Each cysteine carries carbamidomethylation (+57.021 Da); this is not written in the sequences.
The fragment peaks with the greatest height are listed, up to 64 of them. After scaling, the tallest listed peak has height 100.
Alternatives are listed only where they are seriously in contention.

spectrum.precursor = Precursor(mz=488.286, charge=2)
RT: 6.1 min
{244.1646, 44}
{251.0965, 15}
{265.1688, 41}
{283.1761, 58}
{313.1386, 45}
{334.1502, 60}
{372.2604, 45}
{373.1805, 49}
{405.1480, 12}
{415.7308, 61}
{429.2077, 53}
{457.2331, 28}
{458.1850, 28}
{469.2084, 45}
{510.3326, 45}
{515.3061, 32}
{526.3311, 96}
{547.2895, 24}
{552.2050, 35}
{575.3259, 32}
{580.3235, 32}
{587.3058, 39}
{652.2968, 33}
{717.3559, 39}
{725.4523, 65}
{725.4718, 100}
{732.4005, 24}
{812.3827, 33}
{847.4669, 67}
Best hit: SYAKPGKPK
Conf.: 0.99
Theoretical neutral mass: 974.5549 Da; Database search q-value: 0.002; Source protein: Xaa-pro dipeptidyl-peptidase (CCNA_02237, A0A0H3CBJ5); Specificity: one end was not made by the enzyme
Labelled peaks: 725.4718: y7 | 526.3311: y5 | 283.1761: int(KPG) | 372.2604: y3 | 244.1646: y2 | 547.2895: b5 | 732.4005: b7

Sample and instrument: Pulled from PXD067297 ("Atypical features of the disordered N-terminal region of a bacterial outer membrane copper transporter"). This one is from Caulobacter vibrioides NA1000. Conditions of this sample: strain: NA1000; medium: PYE. Digestion enzyme: trypsin. The measurements were made on timsTOF Pro.